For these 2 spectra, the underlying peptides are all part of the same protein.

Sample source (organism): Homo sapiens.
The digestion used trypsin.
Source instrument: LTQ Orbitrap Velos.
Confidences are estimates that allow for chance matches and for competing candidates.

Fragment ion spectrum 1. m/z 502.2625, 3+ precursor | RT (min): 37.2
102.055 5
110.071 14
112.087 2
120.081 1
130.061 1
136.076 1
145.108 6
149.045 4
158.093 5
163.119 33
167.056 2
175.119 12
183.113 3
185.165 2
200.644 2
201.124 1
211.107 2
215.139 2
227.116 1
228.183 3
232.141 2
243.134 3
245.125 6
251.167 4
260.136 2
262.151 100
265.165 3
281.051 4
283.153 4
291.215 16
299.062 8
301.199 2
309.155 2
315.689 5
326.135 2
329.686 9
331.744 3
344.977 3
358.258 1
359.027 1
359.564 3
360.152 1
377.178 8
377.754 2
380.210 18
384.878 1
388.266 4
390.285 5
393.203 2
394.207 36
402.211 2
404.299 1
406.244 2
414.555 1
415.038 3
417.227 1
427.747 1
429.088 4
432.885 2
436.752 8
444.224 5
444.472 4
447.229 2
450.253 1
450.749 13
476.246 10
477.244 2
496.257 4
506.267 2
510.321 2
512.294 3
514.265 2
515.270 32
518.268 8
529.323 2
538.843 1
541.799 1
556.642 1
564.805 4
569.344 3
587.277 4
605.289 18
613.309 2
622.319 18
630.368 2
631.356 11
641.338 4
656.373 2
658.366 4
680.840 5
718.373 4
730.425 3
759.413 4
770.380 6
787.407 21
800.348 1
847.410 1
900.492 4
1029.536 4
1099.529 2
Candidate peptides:
1) (itraq4)-VREEEIEVDSR (confident, 99%)
Peak labels:
* 102.055 = E immonium
* 112.087 = R-NH3 immonium
* 145.108 = intact tag
* 158.093 = y1-NH3
* 175.119 = y1
* 200.644 = b2²⁺
* 215.139 = int(EI-CO)
* 243.134 = int(EI)
* 245.125 = y2-NH3
* 262.151 = y2
* 265.165 = b3²⁺
* 329.686 = b4²⁺
* 360.152 = y3-NH3
* 377.178 = y3
* 394.207 = b5²⁺
* 450.749 = b6²⁺
* 476.246 = y4
* 477.244 = y4 M+1
* 496.257 = p-H2O³⁺
* 506.267 = b7-H2O²⁺
* 512.294 = b3-NH3
* 515.270 = b7²⁺
* 529.323 = b3
* 564.805 = b8²⁺
* 587.277 = y5-H2O
* 605.289 = y5
* 613.309 = b9-H2O²⁺
* 622.319 = b9²⁺
* 630.368 = a4
* 641.338 = b4-NH3
* 658.366 = b4
* 718.373 = y6
* 759.413 = a5
* 770.380 = b5-NH3
* 787.407 = b5
* 847.410 = y7
* 900.492 = b6
* 1029.536 = b7

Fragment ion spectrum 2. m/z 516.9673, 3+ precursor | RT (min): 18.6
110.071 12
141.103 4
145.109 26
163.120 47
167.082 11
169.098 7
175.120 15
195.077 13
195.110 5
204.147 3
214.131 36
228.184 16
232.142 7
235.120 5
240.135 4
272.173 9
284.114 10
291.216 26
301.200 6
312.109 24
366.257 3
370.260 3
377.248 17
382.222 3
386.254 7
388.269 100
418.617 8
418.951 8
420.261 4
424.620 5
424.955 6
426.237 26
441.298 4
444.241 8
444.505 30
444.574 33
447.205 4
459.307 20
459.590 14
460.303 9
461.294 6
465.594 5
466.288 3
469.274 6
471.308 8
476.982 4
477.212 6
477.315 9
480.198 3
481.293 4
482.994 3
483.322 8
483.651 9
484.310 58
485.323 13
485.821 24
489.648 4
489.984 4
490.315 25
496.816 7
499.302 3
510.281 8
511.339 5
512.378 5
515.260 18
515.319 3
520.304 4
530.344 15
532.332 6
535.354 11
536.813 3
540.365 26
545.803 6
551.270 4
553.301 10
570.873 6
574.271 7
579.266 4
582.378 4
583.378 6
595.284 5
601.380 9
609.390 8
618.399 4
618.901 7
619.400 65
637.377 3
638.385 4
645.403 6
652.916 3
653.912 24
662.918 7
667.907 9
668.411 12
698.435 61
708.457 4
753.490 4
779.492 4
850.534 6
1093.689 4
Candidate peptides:
1) (itraq4)-S(ph)PAVK(itraq4)PAAAPK(itraq4) (confident, 99%)
Peak labels:
* 141.103 = int(PA-CO)
* 145.109 = intact tag
* 169.098 = int(PA)
* 240.135 = int(PAA)
* 284.114 = a1
* 291.216 = y1
* 312.109 = b1
* 370.260 = y2-H2O
* 377.248 = b5-H3PO4²⁺
* 382.222 = b3-H3PO4
* 388.269 = y2
* 426.237 = b5²⁺
* 441.298 = y3-H2O
* 459.307 = y3
* 460.303 = y3 M+1
* 461.294 = b7-H3PO4²⁺
* 480.198 = b3
* 481.293 = b4-H3PO4
* 484.310 = p-H3PO4³⁺
* 485.821 = y7²⁺
* 496.816 = b8-H3PO4²⁺
* 510.281 = b7²⁺
* 530.344 = y4
* 532.332 = b9-H3PO4²⁺
* 535.354 = y8²⁺
* 540.365 = int(PAVK(itraq4))
* 545.803 = b8²⁺
* 551.270 = a4
* 570.873 = y9²⁺
* 579.266 = b4
* 601.380 = y5
* 619.400 = y10²⁺
* 698.435 = y6
* 708.457 = int(PAVK(itraq4)PA)
* 753.490 = b5-H3PO4

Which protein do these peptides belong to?
Nucleolar and coiled-body phosphoprotein 1 (NOLC1, Q14978).

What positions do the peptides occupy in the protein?
SPAVKPAAAPK (397-407), VREEEIEVDSR (628-638).

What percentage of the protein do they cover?
22 of 699 residues covered (3%).